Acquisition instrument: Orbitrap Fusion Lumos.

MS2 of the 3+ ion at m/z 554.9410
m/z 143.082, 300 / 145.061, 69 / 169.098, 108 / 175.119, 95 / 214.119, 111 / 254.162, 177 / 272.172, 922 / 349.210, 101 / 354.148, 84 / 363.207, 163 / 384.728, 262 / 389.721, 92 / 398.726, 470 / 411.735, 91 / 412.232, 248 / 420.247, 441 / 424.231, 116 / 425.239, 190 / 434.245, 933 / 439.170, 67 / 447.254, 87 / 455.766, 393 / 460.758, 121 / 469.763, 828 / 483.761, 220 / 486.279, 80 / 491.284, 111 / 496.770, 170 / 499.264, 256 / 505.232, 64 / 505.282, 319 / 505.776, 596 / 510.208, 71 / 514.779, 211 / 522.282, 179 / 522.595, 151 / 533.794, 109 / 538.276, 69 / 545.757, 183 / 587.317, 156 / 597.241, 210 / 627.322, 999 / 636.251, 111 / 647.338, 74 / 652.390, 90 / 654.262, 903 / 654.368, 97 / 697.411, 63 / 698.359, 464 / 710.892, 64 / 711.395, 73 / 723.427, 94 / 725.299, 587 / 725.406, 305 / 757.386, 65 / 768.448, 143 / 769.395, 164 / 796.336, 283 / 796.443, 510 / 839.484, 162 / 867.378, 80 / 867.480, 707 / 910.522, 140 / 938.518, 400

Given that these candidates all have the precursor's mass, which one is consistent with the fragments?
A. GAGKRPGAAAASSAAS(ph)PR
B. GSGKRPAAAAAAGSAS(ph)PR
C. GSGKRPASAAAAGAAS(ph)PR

(B)

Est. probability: 99%
Matched peaks: 627.322 y7-H3PO4, 434.245 b10++, 272.172 y2, 654.262 y6, 469.763 b11++, 867.480 b10, 725.299 y7, 796.443 b9, 398.726 b9++, 698.359 y8-H3PO4, 938.518 b11, 505.282 b12++, 725.406 b8, 143.082 int AA, 796.336 y8, 499.264 y5-H3PO4, 412.232 y4-H3PO4, 597.241 y5, 425.239 b10-H2O++, 522.282 precursor-H3PO4+++, 254.162 y2-H2O, 496.770 b12-NH3++, 769.395 y9-H3PO4, 363.207 b8++, 839.484 a10, 768.448 a9, 910.522 a11, 460.758 b11-H2O++, 214.119 int AAA, 636.251 y6-H2O, 533.794 b13++, 169.098 int PA, 654.368 b7, 175.119 y1, 389.721 b9-H2O++, 354.148 y7-H2O++, 486.279 b5, 867.378 y9, 647.338 b16-H3PO4++, 711.395 y16-H3PO4++ M+1, 510.208 y4, 145.061 b2, 439.170 y3, 710.892 y16-H3PO4++, 505.232 y11++, 697.411 a8